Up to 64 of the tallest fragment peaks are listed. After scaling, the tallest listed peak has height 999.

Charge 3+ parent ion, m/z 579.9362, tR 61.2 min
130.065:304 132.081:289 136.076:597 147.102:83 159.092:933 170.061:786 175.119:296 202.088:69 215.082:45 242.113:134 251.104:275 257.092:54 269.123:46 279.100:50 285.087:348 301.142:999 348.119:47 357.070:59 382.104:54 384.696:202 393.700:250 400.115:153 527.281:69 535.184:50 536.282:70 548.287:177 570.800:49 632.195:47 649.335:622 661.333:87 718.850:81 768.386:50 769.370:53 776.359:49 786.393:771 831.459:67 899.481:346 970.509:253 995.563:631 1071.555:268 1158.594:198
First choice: WDDYSTALHTMLER, 99%
Modified residues: none; Chemical formula: C76H112N20O25S; Theoretical neutral mass: 1736.7828 Da; Mass error: +2.3 ppm; Intensity explained: 57%; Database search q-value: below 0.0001; Organism: Brucella abortus
Fragment matches:
175.119 y1
548.287 y4
649.335 y5
786.393 y6
393.700 y6(2+)
899.481 y7
970.509 y8
1071.555 y9
536.282 y9(2+)
1158.594 y10
661.333 y11(2+)
718.850 y12(2+)
776.359 y13(2+)
768.386 y6-18
769.370 y6-17
384.696 y6-18(2+)
527.281 y9-18(2+)
570.800 y10-18(2+)
251.104 internal YS
279.100 internal DY
136.076 immonium Y
159.092 immonium W

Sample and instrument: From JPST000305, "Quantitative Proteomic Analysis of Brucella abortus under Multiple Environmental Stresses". The sample under study is from Brucella abortus. Sample details: strain: 104-M; material: cells. enzyme=trypsin. Mass spectrometer used: Q Exactive.